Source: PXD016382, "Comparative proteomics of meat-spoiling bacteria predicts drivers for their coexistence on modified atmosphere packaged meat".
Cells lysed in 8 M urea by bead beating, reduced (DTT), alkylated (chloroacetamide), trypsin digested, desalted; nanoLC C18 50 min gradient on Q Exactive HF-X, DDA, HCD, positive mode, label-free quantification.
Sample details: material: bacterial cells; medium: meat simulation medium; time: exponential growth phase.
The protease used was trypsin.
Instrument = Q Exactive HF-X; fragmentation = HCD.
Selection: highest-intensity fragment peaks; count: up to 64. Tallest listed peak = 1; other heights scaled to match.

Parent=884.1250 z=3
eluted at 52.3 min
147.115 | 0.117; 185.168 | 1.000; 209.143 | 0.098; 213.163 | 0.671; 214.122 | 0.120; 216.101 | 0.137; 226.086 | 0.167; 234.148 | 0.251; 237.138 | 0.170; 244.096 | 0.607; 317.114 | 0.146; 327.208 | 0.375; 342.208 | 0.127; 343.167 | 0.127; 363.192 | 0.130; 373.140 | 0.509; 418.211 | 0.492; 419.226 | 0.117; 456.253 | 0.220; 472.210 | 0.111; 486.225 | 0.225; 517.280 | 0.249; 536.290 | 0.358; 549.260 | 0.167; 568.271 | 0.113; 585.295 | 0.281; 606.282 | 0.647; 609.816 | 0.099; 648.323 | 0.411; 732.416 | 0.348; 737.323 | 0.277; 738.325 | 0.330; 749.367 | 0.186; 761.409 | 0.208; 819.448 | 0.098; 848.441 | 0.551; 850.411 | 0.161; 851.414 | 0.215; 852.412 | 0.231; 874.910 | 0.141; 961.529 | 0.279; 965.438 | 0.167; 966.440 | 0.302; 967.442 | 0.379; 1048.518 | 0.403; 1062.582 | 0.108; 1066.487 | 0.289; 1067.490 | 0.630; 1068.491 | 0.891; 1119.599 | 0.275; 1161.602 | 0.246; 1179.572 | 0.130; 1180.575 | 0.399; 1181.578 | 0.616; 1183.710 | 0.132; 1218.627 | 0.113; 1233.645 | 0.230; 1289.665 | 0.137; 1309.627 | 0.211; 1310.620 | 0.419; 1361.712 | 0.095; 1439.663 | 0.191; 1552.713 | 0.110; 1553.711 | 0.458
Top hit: HVLDAPVSGGDIGAQNGTLSIMVGGER (prob. 0.99)
Molecular formula: C111H184N34O39S
Calculated mass: 2649.3181 Da
Error: +13.2 ppm
Explained intensity: 34%
Cleavages seen: 17 of 26
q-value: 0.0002
Protein's organism: Brochothrix thermosphacta
Measured neutral mass: 2649.353 Da
Order not fixed by the main ion series: H1-V2, L3-A5, P6-V7, G9-D11, G24-R27
Peak identities:
| m/z | ion |
|---|---|
| 209.143 | a2 |
| 214.122 | int. VGG |
| 226.086 | int. GGE-H2O |
| 237.138 | b2 |
| 244.096 | int. GGE |
| 317.114 | int. SGGD |
| 343.167 | int. GGDI |
| 418.211 | y4 |
| 517.280 | y5 |
| 536.290 | b5 |
| 609.816 | b13^2 |
| 648.323 | y6 |
| 732.416 | b7 |
| 761.409 | y7 |
| 819.448 | b8 |
| 848.441 | y8 |
| 961.529 | y9 |
| 1048.518 | b11 |
| 1062.582 | y10 |
| 1119.599 | y11 |
| 1161.602 | b12 |
| 1218.627 | b13 |
| 1233.645 | y12 |
| 1289.665 | b14 |
| 1361.712 | y13 |